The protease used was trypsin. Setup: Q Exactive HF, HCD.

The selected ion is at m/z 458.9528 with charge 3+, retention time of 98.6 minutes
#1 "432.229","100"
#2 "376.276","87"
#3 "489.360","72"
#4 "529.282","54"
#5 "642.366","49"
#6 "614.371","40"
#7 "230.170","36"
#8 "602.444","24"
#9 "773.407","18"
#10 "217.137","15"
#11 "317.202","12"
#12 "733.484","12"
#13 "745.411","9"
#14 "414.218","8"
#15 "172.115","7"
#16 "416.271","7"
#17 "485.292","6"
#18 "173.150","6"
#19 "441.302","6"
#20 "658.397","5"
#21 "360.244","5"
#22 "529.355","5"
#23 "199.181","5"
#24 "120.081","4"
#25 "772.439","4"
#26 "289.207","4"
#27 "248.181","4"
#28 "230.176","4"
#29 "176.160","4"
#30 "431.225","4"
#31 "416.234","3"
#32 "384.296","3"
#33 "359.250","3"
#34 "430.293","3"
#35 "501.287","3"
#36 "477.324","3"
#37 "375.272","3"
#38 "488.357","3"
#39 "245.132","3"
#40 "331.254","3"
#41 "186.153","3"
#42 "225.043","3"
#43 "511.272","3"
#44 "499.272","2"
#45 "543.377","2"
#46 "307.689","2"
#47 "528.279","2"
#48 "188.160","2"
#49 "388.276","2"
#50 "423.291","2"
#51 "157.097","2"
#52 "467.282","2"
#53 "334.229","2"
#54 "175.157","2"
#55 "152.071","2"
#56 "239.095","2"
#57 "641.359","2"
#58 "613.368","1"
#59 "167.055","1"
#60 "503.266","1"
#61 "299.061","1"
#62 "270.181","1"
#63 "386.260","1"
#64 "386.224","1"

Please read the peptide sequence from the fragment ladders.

Taking the precursor at m/z 458.9528 with its charge of 3+, we get a neutral mass of 1373.837 Da.

y ions read from the C-terminal end; the starting point is water plus a proton (19.018):
y1 376.276: +357.258 = K(+229.16)
y2 489.360: +113.084 = L/I
y3 602.444: +113.084 = L/I
y4 733.484: +131.040 = M
Whole peptide (MH+) minus the last y ion: 641.36 = unidentified residues

b series, N-terminal residue first, counted from a proton (1.007):
b1 317.202: +316.195 = S with the terminal +229.16
b2 432.229: +115.027 = D
b3 529.282: +97.053 = P
b4 642.366: +113.084 = L/I
b5 773.407: +131.041 = M
From the end of the b ladder to the whole peptide (MH+, less water): 583.43 = unidentified residues

With a calculated mass of 1373.836 Da, (+229.16)-SDPIMLLK(+229.16) is the matched peptide. Caveat: nothing in these steps tells L from I.

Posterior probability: 99%
Fragment assignments:
432.229  b2
376.276  y1
489.360  y2
529.282  b3
642.366  b4
614.371  a4
230.170  intact tag
602.444  y3
773.407  b5
217.137  int. IM-CO
317.202  b1
733.484  y4
745.411  a5
414.218  b2-H2O
289.207  a1
359.250  y1-NH3
501.287  a3
245.132  int. IM
511.272  b3-H2O